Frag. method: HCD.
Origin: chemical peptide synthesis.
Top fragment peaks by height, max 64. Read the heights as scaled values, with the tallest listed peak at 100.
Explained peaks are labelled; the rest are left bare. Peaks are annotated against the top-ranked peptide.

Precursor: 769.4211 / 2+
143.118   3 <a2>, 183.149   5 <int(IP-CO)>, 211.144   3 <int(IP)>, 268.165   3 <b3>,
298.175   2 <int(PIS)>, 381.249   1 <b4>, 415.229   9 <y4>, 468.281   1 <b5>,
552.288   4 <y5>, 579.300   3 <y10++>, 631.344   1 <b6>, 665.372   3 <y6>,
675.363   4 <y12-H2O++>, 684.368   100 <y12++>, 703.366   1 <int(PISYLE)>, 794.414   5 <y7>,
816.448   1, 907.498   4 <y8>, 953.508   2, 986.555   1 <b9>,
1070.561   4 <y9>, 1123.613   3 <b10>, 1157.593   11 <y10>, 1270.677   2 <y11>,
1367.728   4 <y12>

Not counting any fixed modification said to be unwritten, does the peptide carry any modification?
No.

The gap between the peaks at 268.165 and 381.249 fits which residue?
That is a gap of 113.084, so it matches leucine or isoleucine (L/I) (residue mass 113.084).

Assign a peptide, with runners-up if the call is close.
1. GIPISYLEIHPNGK (confidence 0.99)

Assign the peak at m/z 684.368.
m/z 684.368 is y12++: the last 12 residues (PISYLEIHPNGK), charge 2+.

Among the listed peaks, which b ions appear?
b3, b4, b5, b6, b9 and b10.